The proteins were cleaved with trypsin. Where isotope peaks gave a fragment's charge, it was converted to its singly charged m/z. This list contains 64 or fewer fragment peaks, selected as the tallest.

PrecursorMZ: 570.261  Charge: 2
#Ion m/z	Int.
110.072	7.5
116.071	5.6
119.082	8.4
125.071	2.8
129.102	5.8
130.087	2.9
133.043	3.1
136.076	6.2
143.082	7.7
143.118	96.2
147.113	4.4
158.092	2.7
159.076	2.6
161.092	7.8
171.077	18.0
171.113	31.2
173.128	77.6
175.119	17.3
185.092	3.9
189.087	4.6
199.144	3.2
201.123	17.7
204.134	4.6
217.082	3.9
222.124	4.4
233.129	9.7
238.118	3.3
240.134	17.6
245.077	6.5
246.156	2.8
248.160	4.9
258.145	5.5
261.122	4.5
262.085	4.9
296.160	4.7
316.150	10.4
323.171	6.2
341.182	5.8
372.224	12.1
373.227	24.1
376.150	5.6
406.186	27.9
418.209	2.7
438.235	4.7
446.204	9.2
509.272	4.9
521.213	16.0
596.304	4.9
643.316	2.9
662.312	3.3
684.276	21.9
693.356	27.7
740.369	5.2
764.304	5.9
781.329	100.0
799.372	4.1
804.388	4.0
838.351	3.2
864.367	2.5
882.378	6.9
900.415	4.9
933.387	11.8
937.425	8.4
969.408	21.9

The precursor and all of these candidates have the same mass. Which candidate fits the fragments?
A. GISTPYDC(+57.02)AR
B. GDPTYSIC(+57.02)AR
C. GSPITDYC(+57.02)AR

Option: A; peptide: GISTPYDC(+57.02)AR. Matched ions (b and y): 10 for A, 3 for B and 4 for C.

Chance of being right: 0.99
Fragment annotation:
- 175.12: y1
- 246.16: y2
- 406.19: y3
- 521.21: y4
- 684.28: y5
- 781.33: y6
- 882.38: y7
- 969.41: y8
- 171.11: b2
- 258.15: b3
- 158.09: y1-NH3
- 764.30: y6-NH3
- 864.37: y7-H2O
- 240.13: b3-H2O
- 341.18: b4-H2O
- 438.24: b5-H2O
- 143.12: a2
- 161.09: int(ST-CO)
- 171.08: int(ST-H2O)
- 173.13: int(IS-CO)
- 189.09: int(ST)
- 201.12: int(IS)
- 233.13: int(PY-CO)
- 261.12: int(PY)
- 376.15: int(PYD)
- 133.04: Imm-C(cam)
- 136.08: Imm-Y